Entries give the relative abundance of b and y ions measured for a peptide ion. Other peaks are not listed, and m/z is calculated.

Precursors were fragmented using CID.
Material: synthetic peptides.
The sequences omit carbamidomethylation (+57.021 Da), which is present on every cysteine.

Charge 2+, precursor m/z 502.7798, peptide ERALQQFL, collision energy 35
pic 279.170 intensité 0.280 y2
pic 286.151 intensité 0.050 b2
pic 363.698 intensité 0.050 b6++
pic 407.229 intensité 0.150 y3
pic 437.233 intensité 1.000 b7++
pic 470.272 intensité 0.120 b4
pic 535.287 intensité 0.070 y4
pic 598.331 intensité 0.210 b5
pic 719.409 intensité 0.050 y6
pic 726.389 intensité 0.310 b6
pic 873.458 intensité 0.100 b7

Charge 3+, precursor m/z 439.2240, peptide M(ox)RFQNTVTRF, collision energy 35
pic 166.086 intensité 0.050 y1
pic 212.121 intensité 0.020 y3++
pic 261.655 intensité 0.040 y4++
pic 290.139 intensité 0.140 b4++
pic 304.144 intensité 0.020 b2
pic 312.179 intensité 0.050 y5++
pic 322.187 intensité 0.040 y2
pic 347.160 intensité 0.140 b5++
pic 369.201 intensité 0.030 y6++
pic 397.684 intensité 1.000 b6++
pic 423.235 intensité 0.870 y3
pic 433.230 intensité 0.030 y7++
pic 447.219 intensité 0.150 b7++
pic 451.212 intensité 0.040 b3
pic 497.742 intensité 0.040 b8++
pic 506.764 intensité 0.020 y8++
pic 522.303 intensité 0.610 y4
pic 575.793 intensité 0.070 b9++
pic 579.271 intensité 0.120 b4
pic 584.815 intensité 0.020 y9++
pic 623.351 intensité 0.080 y5
pic 693.314 intensité 0.140 b5
pic 737.394 intensité 0.030 y6
pic 794.361 intensité 0.040 b6

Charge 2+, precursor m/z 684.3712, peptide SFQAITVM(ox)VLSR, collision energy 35
pic 235.108 intensité 0.021 b2
pic 262.151 intensité 0.552 y2
pic 363.166 intensité 0.052 b3
pic 375.235 intensité 0.115 y3
pic 434.203 intensité 0.281 b4
pic 467.773 intensité 0.010 y8++
pic 474.303 intensité 0.156 y4
pic 503.292 intensité 0.021 y9++
pic 547.287 intensité 0.354 b5
pic 567.321 intensité 0.208 y10++
pic 621.339 intensité 0.333 y5
pic 640.855 intensité 0.052 y11++
pic 648.335 intensité 0.281 b6
pic 720.407 intensité 0.323 y6
pic 747.404 intensité 0.052 b7
pic 821.455 intensité 1.000 y7
pic 894.439 intensité 0.094 b8
pic 934.539 intensité 0.312 y8
pic 993.507 intensité 0.125 b9
pic 1005.576 intensité 0.292 y9
pic 1106.591 intensité 0.854 b10
pic 1133.635 intensité 0.031 y10
pic 1193.623 intensité 0.156 b11

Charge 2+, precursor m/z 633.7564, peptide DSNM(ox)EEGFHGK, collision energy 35
pic 204.134 intensité 0.140 y2
pic 317.109 intensité 0.040 b3
pic 341.193 intensité 0.200 y3
pic 464.145 intensité 0.100 b4
pic 475.705 intensité 0.080 y8++
pic 488.262 intensité 0.080 y4
pic 532.727 intensité 0.520 y9++
pic 545.283 intensité 0.480 y5
pic 560.704 intensité 0.020 b10++
pic 576.243 intensité 1.000 y10++
pic 593.187 intensité 0.520 b5
pic 674.326 intensité 0.320 y6
pic 722.230 intensité 0.080 b6
pic 779.251 intensité 0.040 b7
pic 803.368 intensité 0.360 y7
pic 926.320 intensité 0.080 b8
pic 950.404 intensité 0.160 y8
pic 1063.379 intensité 0.320 b9
pic 1064.447 intensité 0.180 y9
pic 1120.400 intensité 0.060 b10

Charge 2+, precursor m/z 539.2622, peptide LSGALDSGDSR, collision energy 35
pic 201.123 intensité 0.090 b2
pic 258.145 intensité 0.040 b3
pic 262.151 intensité 0.360 y2
pic 329.182 intensité 0.300 b4
pic 375.175 intensité 0.030 y7++
pic 377.178 intensité 0.030 y3
pic 434.199 intensité 0.160 y4
pic 439.204 intensité 0.120 y9++
pic 442.266 intensité 0.300 b5
pic 482.720 intensité 0.180 y10++
pic 521.231 intensité 0.490 y5
pic 557.293 intensité 0.130 b6
pic 636.258 intensité 1.000 y6
pic 644.325 intensité 0.050 b7
pic 701.346 intensité 0.020 b8
pic 749.342 intensité 0.690 y7
pic 816.373 intensité 0.350 b9
pic 820.380 intensité 0.090 y8
pic 877.401 intensité 0.580 y9
pic 964.433 intensité 0.110 y10

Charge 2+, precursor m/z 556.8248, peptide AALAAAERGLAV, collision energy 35
pic 189.123 intensité 0.110 y2
pic 256.166 intensité 0.030 b3
pic 327.203 intensité 0.040 b4
pic 359.229 intensité 0.030 y4
pic 398.240 intensité 0.060 b5
pic 406.225 intensité 0.020 b9++
pic 462.767 intensité 0.330 b10++
pic 469.277 intensité 0.050 b6
pic 485.788 intensité 0.040 y10++
pic 498.285 intensité 1.000 b11++
pic 515.330 intensité 0.050 y5
pic 521.306 intensité 0.020 y11++
pic 598.320 intensité 0.030 b7
pic 644.373 intensité 0.060 y6
pic 715.410 intensité 0.090 y7
pic 754.421 intensité 0.090 b8
pic 786.447 intensité 0.080 y8
pic 811.442 intensité 0.050 b9
pic 857.484 intensité 0.030 y9
pic 924.526 intensité 0.470 b10
pic 995.563 intensité 0.060 b11

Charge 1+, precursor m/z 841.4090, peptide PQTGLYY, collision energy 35
pic 327.166 intensité 0.150 b3
pic 345.145 intensité 0.100 y2
pic 384.188 intensité 0.070 b4
pic 458.229 intensité 0.010 y3
pic 497.272 intensité 0.420 b5
pic 515.250 intensité 0.020 y4
pic 616.298 intensité 0.220 y5
pic 660.335 intensité 1.000 b6
pic 744.356 intensité 0.040 y6

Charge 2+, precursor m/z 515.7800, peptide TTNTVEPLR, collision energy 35
pic 175.119 intensité 0.170 y1
pic 203.103 intensité 0.230 b2
pic 288.203 intensité 0.020 y2
pic 317.146 intensité 0.070 b3
pic 357.711 intensité 0.020 y6++
pic 385.256 intensité 1.000 y3
pic 414.732 intensité 0.250 y7++
pic 418.193 intensité 0.240 b4
pic 465.256 intensité 0.030 y8++
pic 613.367 intensité 0.540 y5
pic 646.304 intensité 0.150 b6
pic 714.414 intensité 0.300 y6
pic 828.457 intensité 0.820 y7
pic 856.441 intensité 0.080 b8

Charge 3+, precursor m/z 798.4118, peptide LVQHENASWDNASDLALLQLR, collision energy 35
pic 288.203 intensité 0.160 y2
pic 357.237 intensité 0.020 y6++
pic 416.262 intensité 0.630 y3
pic 514.809 intensité 0.010 y9++
pic 529.346 intensité 0.880 y4
pic 533.259 intensité 0.020 b9++
pic 590.773 intensité 0.050 b10++
pic 607.320 intensité 0.040 b5
pic 642.430 intensité 0.740 y5
pic 647.794 intensité 0.100 b11++
pic 664.862 intensité 0.050 y12++
pic 683.313 intensité 0.390 b12++
pic 713.467 intensité 0.620 y6
pic 721.363 intensité 0.030 b6
pic 726.829 intensité 0.170 b13++
pic 757.902 intensité 0.040 y13++
pic 784.342 intensité 0.330 b14++
pic 792.400 intensité 0.020 b7
pic 826.551 intensité 0.230 y7
pic 840.884 intensité 0.430 b15++
pic 876.403 intensité 0.650 b16++
pic 879.432 intensité 0.040 b8
pic 893.958 intensité 0.010 y16++
pic 932.945 intensité 1.000 b17++
pic 941.578 intensité 0.220 y8
pic 989.487 intensité 0.910 b18++
pic 1027.009 intensité 0.020 y18++
pic 1028.610 intensité 0.440 y9
pic 1053.516 intensité 0.620 b19++
pic 1065.511 intensité 0.050 b9
pic 1099.647 intensité 0.060 y10
pic 1110.058 intensité 0.390 b20++
pic 1180.538 intensité 0.060 b10
pic 1213.690 intensité 0.030 y11
pic 1294.581 intensité 0.020 b11
pic 1328.717 intensité 0.020 y12
pic 1365.618 intensité 0.020 b12

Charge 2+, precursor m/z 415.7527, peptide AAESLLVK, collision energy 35
pic 143.081 intensité 0.310 b2
pic 147.113 intensité 0.060 y1
pic 246.181 intensité 0.090 y2
pic 272.124 intensité 0.070 b3
pic 344.716 intensité 0.060 y6++
pic 359.156 intensité 0.090 b4
pic 380.234 intensité 0.060 y7++
pic 472.240 intensité 0.070 b5
pic 559.381 intensité 0.320 y5
pic 585.324 intensité 0.060 b6
pic 684.393 intensité 0.110 b7
pic 688.424 intensité 1.000 y6
pic 759.461 intensité 0.070 y7

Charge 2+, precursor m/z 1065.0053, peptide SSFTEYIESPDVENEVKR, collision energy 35
pic 402.282 intensité 0.030 y3
pic 423.187 intensité 0.010 b4
pic 531.325 intensité 0.020 y4
pic 552.230 intensité 0.030 b5
pic 586.799 intensité 0.010 y10++
pic 645.368 intensité 0.120 y5
pic 651.320 intensité 0.020 y11++
pic 707.862 intensité 0.020 y12++
pic 715.293 intensité 0.070 b6
pic 774.410 intensité 0.150 y6
pic 789.394 intensité 0.100 y13++
pic 828.377 intensité 0.070 b7
pic 853.915 intensité 0.040 y14++
pic 873.479 intensité 0.400 y7
pic 904.439 intensité 0.090 y15++
pic 957.420 intensité 0.070 b8
pic 977.949 intensité 0.080 b17++
pic 988.506 intensité 0.080 y8
pic 1021.489 intensité 0.020 y17++
pic 1044.452 intensité 0.050 b9
pic 1085.559 intensité 0.990 y9
pic 1172.591 intensité 1.000 y10
pic 1256.532 intensité 0.020 b11
pic 1301.633 intensité 0.890 y11
pic 1355.600 intensité 0.020 b12
pic 1414.717 intensité 0.450 y12
pic 1484.643 intensité 0.020 b13
pic 1577.781 intensité 0.210 y13
pic 1706.823 intensité 0.030 y14
pic 1727.728 intensité 0.010 b15
pic 1807.871 intensité 0.010 y15
pic 1826.797 intensité 0.010 b16
pic 1954.892 intensité 0.020 b17